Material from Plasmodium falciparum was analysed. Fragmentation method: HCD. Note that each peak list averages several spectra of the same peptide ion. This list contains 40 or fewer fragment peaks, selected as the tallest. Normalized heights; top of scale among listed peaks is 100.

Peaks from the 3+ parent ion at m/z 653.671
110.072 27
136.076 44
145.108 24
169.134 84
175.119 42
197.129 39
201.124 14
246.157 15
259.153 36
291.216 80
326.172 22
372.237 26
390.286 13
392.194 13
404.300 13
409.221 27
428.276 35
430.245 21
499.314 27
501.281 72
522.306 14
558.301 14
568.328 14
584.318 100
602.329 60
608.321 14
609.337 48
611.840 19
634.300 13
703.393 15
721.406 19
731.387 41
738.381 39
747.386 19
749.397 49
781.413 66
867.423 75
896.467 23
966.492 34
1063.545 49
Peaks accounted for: 175.12 [y1 +R] | 246.16 [y2 +A] | 409.22 [y3 +Y] | 522.31 [y4 +L] | 609.34 [y5 +S] | 738.38 [y6 +E] | 867.42 [y7 +E] | 966.49 [y8 +V] | 1063.55 [y9 +P] | 259.15 [b1 +(+144.10)-N] | 372.24 [b2 +L] | 501.28 [b3 +E] | 602.33 [b4 +T] | 749.40 [b5 +F] | 896.47 [b6 +F] | 392.19 [y3-17] | 584.32 [b4-18] | 731.39 [b5-18] | 721.41 [a5] | 169.13 [internal-PV-28] | 197.13 [internal-PV] | 201.12 [internal-SL] | 326.17 [internal-PVE] | 136.08 [imm Y] | 145.11 [tag ion]
Peptide call: (+144.10)-NLETFFPVEESLYAR
Confidence: 99%
Modifications: an iTRAQ 4-plex tag on the N-terminus
Matched intensity: 72%
Residues the ladder does not order: none